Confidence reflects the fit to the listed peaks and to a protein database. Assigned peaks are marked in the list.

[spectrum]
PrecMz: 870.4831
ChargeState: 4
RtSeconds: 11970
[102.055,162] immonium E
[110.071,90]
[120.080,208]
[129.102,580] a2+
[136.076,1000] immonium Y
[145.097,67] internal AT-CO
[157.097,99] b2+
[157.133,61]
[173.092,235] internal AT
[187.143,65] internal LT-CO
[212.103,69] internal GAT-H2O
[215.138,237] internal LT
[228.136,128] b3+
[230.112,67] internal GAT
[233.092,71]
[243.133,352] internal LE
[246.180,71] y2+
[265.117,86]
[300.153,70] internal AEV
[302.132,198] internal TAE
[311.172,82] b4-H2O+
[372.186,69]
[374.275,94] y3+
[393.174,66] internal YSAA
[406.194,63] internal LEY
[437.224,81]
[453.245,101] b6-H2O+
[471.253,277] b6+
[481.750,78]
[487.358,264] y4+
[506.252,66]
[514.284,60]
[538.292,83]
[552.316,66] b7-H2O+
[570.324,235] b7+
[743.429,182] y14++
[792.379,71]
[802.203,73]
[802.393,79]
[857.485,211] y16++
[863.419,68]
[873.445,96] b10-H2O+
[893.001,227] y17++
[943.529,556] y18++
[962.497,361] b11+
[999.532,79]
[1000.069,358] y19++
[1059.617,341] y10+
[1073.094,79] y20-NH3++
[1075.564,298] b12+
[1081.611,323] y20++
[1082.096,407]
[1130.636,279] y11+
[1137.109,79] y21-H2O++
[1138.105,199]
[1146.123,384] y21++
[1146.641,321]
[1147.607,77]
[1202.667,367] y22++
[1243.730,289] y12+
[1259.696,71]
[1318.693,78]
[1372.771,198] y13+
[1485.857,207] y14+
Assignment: VGATAAVYSAAILEYLTAEVLELAGNASKDLKVK
Certainty: high, 99%
PTMs: none; Theoretical neutral mass: 3477.8971 Da; Error: +1.8 ppm; Matched intensity: 79%; Bonds covered: 20 of 33; Observed mass: 3477.903 Da; Residues the ladder does not order: V1-G2, T4-A6, Y8-A11, E19-V20, G25-D30, V33-K34

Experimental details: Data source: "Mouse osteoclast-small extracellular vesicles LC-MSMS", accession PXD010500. The sample was obtained from Mus musculus. Recorded for this sample: strain: RAW264.7; material: small extracellular vesicles from maturing osteoclasts; treatment: RANKL 100 ng/mL and M-CSF 10 ng/mL; medium: alpha-MEM with 10% FBS; extract: 100,000 g pellet, tryptic digest. Proteolysis was carried out with trypsin. MS instrument: Q Exactive.